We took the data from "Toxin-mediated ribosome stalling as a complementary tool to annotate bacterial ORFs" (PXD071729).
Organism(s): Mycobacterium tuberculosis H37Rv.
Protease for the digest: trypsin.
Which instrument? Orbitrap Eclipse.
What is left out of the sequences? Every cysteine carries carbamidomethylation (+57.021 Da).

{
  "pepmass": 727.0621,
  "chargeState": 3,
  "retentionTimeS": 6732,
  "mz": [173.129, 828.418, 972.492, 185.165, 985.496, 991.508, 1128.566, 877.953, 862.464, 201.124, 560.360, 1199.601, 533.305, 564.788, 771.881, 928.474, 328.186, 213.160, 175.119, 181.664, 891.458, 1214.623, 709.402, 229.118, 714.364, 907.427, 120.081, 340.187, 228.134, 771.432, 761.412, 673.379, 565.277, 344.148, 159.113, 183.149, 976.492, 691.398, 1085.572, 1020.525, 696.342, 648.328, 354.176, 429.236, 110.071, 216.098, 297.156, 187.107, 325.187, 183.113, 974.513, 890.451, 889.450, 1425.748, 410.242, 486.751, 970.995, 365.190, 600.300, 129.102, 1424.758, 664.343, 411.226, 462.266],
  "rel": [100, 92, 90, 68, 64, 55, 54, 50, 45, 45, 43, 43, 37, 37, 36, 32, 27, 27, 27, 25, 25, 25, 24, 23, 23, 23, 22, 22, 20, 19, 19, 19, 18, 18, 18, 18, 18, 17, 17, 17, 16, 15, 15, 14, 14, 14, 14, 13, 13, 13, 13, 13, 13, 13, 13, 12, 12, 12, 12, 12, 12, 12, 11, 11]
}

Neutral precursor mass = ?
First m/z − 1.00728, then × 3: 2178.164 Da.

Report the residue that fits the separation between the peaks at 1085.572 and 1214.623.
The peaks are 129.051 apart, matching glutamate (E) with residue mass 129.043.

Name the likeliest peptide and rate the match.
TVIDVINPIELPSDITFHR (prob. 0.99)

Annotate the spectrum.
- imm(H), 110.07
- imm(F), 120.08
- a2, 173.13
- y1, 175.12
- b2-H2O, 183.11
- b2, 201.12
- internal INP, 325.19
- y5-H2O²⁺, 328.19
- internal PIE, 340.19
- b4-H2O, 411.23
- b4, 429.24
- y8²⁺, 486.75
- y5, 673.38
- y8, 972.49
- y9, 1085.57
- y10, 1214.62
- y12, 1424.76

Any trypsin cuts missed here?
No, none.

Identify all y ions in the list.
y1, y5, y8, y9, y10 and y12.

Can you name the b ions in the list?
b2 and b4.